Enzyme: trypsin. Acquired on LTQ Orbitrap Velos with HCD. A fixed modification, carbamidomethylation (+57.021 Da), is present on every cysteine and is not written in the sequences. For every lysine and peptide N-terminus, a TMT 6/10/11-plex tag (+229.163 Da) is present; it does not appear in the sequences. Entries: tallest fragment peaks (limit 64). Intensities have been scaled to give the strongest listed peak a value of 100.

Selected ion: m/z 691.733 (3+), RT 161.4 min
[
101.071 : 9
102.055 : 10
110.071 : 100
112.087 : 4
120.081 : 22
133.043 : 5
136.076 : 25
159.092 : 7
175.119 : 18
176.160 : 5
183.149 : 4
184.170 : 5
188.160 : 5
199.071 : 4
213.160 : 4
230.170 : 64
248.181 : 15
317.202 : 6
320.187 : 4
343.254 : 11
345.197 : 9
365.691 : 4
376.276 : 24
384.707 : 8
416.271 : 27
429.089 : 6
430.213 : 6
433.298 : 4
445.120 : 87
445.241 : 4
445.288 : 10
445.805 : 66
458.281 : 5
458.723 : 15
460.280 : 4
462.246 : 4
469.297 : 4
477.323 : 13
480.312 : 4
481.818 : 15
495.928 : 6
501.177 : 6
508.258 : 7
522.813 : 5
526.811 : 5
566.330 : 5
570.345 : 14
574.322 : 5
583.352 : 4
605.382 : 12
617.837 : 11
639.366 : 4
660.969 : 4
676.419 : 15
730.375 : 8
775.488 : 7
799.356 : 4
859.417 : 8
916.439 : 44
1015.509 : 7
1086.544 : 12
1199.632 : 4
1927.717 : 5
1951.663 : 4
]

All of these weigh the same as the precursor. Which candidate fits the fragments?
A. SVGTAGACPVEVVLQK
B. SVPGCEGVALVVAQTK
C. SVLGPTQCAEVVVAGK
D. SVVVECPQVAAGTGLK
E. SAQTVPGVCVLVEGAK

B
Series b and y, matched ions: 3 for A, 14 for B, 4 for C, 4 for D and 2 for E.

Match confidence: 99%
Assigned peaks:
y1 376.276
y2 477.323
y3 605.382
y4 676.419
y5 775.488
b1 317.202
b2 416.271
b4 570.345
b5 730.375
b6 859.417
b7 916.439
b8 1015.509
b9 1086.544
b10 1199.632
internal PGCEG 501.177
immonium Q 101.071
immonium E 102.055
immonium C(cam) 133.043
tag ion 230.170